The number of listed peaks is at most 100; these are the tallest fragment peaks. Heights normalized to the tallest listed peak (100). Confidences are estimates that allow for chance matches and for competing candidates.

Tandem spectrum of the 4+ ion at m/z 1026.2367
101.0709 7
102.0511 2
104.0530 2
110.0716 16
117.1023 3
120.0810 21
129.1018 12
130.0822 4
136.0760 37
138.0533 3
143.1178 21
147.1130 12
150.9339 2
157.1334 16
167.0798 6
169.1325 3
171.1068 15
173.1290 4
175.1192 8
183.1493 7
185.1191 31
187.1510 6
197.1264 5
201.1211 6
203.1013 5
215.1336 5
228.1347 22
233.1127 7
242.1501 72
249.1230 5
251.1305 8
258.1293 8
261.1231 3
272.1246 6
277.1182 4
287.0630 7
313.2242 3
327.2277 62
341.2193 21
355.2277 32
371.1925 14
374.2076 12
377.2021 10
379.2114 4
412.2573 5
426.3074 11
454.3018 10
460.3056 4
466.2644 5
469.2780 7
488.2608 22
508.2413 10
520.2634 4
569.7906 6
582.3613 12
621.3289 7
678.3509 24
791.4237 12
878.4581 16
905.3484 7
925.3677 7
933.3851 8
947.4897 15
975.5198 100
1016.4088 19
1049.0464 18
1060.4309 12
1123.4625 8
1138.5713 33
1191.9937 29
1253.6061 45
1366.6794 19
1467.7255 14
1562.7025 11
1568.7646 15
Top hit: LAGIVQPNDAQC[+45.9877]HIDKDNFYSASTTLDYPSLGLMTEK (prob. 90%)
Modifications: methylthio (MMTS) blocking on C12; Elemental formula: C178H277N45O60S3; Calculated monoisotopic mass: 4100.9170 Da; Bonds covered: 17 of 36; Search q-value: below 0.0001; Neutral mass: 4100.918 Da
What each peak is: 975.5198: y9; 242.1501: b3; 1253.6061: y11; 136.0760: immonium Y; 1138.5713: y10; 355.2277: b4; 678.3509: y6; 488.2608: y9(2+); 228.1347: int. VQ; 341.2193: int. IVQ; 120.0810: immonium F; 1366.6794: y12; 110.0716: immonium H; 157.1334: a2; 878.4581: y8; 1568.7646: y14; 1467.7255: y13; 129.1018: y1-18; 582.3613: b6; 791.4237: y7; 147.1130: y1; 426.3074: a5; 377.2021: y3; 454.3018: b5; 508.2413: y4; 101.0709: immonium Q; 621.3289: y5; 287.0630: int. C[+45.9877]H; 201.1211: int. SL; 569.7906: y10(2+); 203.1013: int. TT; 173.1290: int. SL-28; 261.1231: int. YP; 104.0530: immonium M

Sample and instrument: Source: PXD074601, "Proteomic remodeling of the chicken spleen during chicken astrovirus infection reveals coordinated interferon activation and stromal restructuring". Organism(s): Gallus gallus. The sample: strain: specific-pathogen-free White Leghorn; material: spleen; time: 4 days post-infection. Protease for the digest: trypsin. The spectra were recorded on Q Exactive.